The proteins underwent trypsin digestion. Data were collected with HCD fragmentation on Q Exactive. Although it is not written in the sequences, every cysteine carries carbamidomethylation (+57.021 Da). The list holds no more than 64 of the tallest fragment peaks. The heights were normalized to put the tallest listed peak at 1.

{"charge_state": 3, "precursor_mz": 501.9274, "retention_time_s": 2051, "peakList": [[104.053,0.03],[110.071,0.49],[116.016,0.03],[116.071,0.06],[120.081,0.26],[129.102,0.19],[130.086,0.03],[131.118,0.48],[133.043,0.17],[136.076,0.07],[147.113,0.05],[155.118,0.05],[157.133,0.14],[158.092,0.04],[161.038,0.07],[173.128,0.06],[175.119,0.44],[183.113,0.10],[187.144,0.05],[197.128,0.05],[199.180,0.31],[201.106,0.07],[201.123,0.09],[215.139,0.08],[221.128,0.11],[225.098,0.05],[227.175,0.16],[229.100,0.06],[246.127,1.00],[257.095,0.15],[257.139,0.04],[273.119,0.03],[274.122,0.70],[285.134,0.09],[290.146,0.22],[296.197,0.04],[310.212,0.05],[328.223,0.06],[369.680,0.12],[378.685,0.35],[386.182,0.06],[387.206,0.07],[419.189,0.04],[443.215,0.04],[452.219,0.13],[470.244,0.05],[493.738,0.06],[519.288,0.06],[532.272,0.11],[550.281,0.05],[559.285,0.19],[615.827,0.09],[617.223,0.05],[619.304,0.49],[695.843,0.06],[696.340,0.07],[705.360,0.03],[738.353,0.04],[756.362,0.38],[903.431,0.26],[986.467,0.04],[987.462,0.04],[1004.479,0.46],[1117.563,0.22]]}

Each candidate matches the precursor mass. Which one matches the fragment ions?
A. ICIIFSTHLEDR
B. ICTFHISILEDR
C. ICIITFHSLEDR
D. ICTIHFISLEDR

Option C. The number of matched b and y ions is 11 for A, 7 for B, 16 for C and 8 for D.

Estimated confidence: 99%
Matched peaks: 110.071 [Imm-H]; 120.081 [Imm-F]; 133.043 [Imm-C(cam)]; 158.092 [y1-NH3+]; 173.128 [int SL-CO]; 175.119 [y1+]; 183.113 [int SL-H2O]; 187.144 [int IT-CO]; 197.128 [int IT-H2O]; 199.180 [int II-CO]; 201.123 [int SL]; 215.139 [int IT]; 225.098 [int HS]; 227.175 [int II]; 246.127 [a2+]; 257.139 [int FH-CO]; 273.119 [y2-NH3+]; 274.122 [b2+]; 285.134 [int FH]; 290.146 [y2+]; 310.212 [int IIT-H2O]; 328.223 [int IIT]; 369.680 [y6-H2O++]; 378.685 [y6++]; 386.182 [int TFH]; 387.206 [b3+]; 419.189 [y3+]; 443.215 [y7-H2O++]; 452.219 [y7++]; 493.738 [y8-H2O++]; 532.272 [y4+]; 550.281 [y9-H2O++]; 559.285 [y9++]; 615.827 [y10++]; 619.304 [y5+]; 695.843 [y11++]; 696.340 [y11++ iso1]; 738.353 [y6-H2O+]; 756.362 [y6+]; 903.431 [y7+]; 986.467 [y8-H2O+]; 987.462 [y8-H2O+ iso1]; 1004.479 [y8+]; 1117.563 [y9+]